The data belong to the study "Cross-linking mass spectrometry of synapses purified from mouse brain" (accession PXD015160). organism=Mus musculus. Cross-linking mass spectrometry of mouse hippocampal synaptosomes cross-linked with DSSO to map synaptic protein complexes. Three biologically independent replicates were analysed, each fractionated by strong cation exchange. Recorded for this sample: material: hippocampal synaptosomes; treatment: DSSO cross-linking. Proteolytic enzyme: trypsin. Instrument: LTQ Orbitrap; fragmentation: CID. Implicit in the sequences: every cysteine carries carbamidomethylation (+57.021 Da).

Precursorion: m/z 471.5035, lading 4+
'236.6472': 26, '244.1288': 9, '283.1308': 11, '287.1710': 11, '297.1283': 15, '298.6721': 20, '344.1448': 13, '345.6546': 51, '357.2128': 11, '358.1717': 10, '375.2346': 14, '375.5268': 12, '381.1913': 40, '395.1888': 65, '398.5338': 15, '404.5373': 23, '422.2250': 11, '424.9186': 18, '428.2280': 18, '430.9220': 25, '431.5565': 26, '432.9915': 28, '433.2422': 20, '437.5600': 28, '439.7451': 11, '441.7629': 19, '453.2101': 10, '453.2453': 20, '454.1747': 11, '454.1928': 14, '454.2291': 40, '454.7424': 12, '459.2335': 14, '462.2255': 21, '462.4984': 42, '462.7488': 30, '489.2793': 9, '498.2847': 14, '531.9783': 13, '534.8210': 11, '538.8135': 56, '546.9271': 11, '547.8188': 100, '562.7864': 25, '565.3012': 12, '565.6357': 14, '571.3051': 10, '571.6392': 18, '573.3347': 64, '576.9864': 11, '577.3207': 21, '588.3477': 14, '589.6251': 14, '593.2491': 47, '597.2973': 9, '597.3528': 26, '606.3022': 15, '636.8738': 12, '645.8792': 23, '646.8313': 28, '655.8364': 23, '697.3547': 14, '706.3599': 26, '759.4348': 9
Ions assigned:
y3 +SLR 375.2346
y4++ +P 236.6472
y5 +T 573.3347
y5++ 287.1710
y7 +SV 759.4348
y9++ +VH 498.2847
y10++ +V 547.8188
y11++ +V 597.3528
y12++ +P 645.8792
y12+++ 430.9220
y14+++ +RF 531.9783
b4 593.2491
b4++ 297.1283
b5++ +P 345.6546
b6++ +V 395.1888
b9++ +VVH 562.7864
b9+++ 375.5268
b10++ +S 606.3022
b10+++ 404.5373
b11++ +V 655.8364
b11+++ 437.5600
b12++ +T 706.3599
y8-H2O++ 439.7451
y9-H2O++ 489.2793
y10-H2O++ 538.8135
y11-H2O++ 588.3477
y12-H2O++ 636.8738
b10-H2O++ 597.2973
b11-H2O++ 646.8313
b12-H2O++ 697.3547
Putative IDs:
1) CERFPVVVHSVTPSLR (prob. 0.99)
Mods: only the fixed ones | Chemical formula: C83H135N25O23S | Precursor mass error: -1.8 ppm | Bond coverage: 10 of 15 | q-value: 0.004 | Source protein: Phosphatidylinositol 4-kinase alpha (Pi4ka, E9Q3L2) | Order taken from the database: C1-E2, R3-F4, V8-H9, S14-R16